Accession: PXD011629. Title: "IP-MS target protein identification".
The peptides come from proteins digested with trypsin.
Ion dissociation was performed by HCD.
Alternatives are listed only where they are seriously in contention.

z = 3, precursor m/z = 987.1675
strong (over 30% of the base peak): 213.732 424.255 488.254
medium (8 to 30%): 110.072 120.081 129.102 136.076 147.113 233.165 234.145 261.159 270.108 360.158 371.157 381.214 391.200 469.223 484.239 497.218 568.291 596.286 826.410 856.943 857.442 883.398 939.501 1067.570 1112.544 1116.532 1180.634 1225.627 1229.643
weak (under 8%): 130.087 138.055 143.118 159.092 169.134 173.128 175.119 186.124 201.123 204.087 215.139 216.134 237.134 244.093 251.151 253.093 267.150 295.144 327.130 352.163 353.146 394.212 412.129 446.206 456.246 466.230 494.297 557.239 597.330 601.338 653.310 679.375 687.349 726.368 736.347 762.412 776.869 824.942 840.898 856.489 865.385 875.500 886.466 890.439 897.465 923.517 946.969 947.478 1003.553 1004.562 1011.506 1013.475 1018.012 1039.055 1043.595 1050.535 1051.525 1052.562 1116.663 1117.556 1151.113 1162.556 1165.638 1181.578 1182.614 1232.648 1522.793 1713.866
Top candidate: LMDHVGTEPSIKEDQVIQLM[Oxidation]NAIFSK
Confidence in the match: 99%
Calculated monoisotopic mass: 2958.4831 Da; Share of listed intensity explained: 40%; Bonds covered: 17 of 25; Source protein: Dolichyl-diphosphooligosaccharide--protein glycosyltransferase subunit 2 (RPN2, P04844); Residues: 218-243; Taxon: Homo sapiens; Neutral mass: 2958.481 Da
Fragment ions: H immonium (110.072), F immonium (120.081), y1-H2O (129.102), y1-NH3 (130.087), y1 (147.113), y2-H2O (216.134), y2 (234.145), internal DHV (352.163), b3 (360.158), y3 (381.214), internal LM[Oxidation]NA (446.206), internal DQVI (456.246), a4 (469.223), y4 (494.297), b4 (497.218), a5 (568.291), b5 (596.286), b6 (653.310), y6 (679.375), b7-H2O (736.347), y7-CH4SO (762.412), b14++ (776.869), y7 (826.410), b15++ (840.898), b8-H2O (865.385), y8-CH4SO (875.500), b8 (883.398), b16++ (890.439), y8 (939.501), b17++ (946.969), y9-CH4SO (1003.553), y9-CH4SO isotope (1004.562), y18++ (1039.055), y9-NH3 (1050.535), b11-H2O (1162.556), y10 (1180.634), y21++ (1182.614), y13 (1522.793)
Likely also present: IFPGDTILETGEVIPPM[Oxidation]K (2+), giving b2 (261.159), y3 (391.200), y4 (488.254), y5 (601.338), y8 (886.466), y11 (1229.643)